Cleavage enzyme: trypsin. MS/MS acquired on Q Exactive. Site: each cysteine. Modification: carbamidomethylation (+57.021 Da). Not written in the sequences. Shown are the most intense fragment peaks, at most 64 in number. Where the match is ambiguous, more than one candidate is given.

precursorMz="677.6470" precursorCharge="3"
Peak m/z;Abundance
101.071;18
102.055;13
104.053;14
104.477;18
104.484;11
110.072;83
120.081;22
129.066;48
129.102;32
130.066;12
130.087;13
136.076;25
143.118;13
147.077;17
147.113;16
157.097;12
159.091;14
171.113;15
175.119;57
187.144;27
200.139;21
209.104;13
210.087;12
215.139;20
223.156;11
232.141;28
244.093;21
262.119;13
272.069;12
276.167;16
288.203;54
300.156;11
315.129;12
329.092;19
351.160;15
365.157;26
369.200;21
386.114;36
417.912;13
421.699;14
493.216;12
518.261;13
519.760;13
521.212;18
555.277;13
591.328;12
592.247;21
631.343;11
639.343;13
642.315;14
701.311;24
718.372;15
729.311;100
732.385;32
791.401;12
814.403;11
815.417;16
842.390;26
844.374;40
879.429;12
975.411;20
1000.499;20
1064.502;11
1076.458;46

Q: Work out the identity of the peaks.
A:
175.119 → y1 +R
232.141 → y2 +G
369.200 → y3 +H
555.277 → y4 +W
642.315 → y5 +S
844.374 → y7 +DS
975.411 → y8 +M
1076.458 → y9 +T
521.212 → b5
592.247 → b6 +A
729.311 → b7 +H
365.157 → b7(2+)
842.390 → b8 +I
421.699 → b8(2+)
519.760 → b10-H2O(2+)
493.216 → a5
701.311 → a7
187.144 → int. IT-CO
209.104 → int. HA
215.139 → int. IT
101.071 → imm Q
104.053 → imm M
110.072 → imm H
159.091 → imm W

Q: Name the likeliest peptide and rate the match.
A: {"[-17.0265]-QGNTHAHIITMDSSWHGR": "99%"}

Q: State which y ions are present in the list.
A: y1, y2, y3, y4, y5, y7, y8 and y9.

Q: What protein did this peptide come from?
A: Acetylornithine aminotransferase 1 (argD1, Q7WKW5), residues 114 to 131.

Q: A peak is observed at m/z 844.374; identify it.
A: m/z 844.374 represents y7, namely the last 7 residues (DSSWHGR), charge 1+.